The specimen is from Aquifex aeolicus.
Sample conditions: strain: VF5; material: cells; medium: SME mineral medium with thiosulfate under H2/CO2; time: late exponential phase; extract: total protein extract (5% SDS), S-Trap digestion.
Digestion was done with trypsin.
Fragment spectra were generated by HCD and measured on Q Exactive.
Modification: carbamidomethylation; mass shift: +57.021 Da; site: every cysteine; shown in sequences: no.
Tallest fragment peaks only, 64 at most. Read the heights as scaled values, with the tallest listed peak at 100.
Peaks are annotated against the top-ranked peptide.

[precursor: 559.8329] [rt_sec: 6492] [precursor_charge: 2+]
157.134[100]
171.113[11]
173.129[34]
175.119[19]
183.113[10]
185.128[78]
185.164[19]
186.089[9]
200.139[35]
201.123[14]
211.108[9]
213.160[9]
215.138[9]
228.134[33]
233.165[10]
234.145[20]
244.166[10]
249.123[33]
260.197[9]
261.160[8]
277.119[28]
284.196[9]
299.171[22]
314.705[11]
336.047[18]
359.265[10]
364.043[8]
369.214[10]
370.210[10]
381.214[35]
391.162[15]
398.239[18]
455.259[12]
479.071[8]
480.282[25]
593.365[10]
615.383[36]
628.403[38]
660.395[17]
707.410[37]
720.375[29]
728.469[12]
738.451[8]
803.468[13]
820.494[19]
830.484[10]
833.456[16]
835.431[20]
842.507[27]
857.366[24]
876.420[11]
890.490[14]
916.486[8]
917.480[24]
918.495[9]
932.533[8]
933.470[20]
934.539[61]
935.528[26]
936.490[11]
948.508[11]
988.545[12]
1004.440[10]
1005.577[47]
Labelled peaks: a2 = 157.134 | b2 = 185.128 | y2 = 234.145 | b3 = 299.171 | y3 = 381.214 | int NLNI = 455.259 | y4 = 480.282 | y5 = 593.365 | y6 = 707.410 | b7 = 738.451 | y7-NH3 = 803.468 | y7 = 820.494 | y8 = 934.539 | y9-NH3 = 988.545 | y9 = 1005.577
Candidate peptides: {"IANLNIVFSK": 0.99}
Calculated mass: 1117.6495 Da
Precursor mass error: +1.5 ppm
Backbone bonds with an ion: 8 of 9
Protein's organism: Aquifex aeolicus
Residues the ladder does not order: S9-K10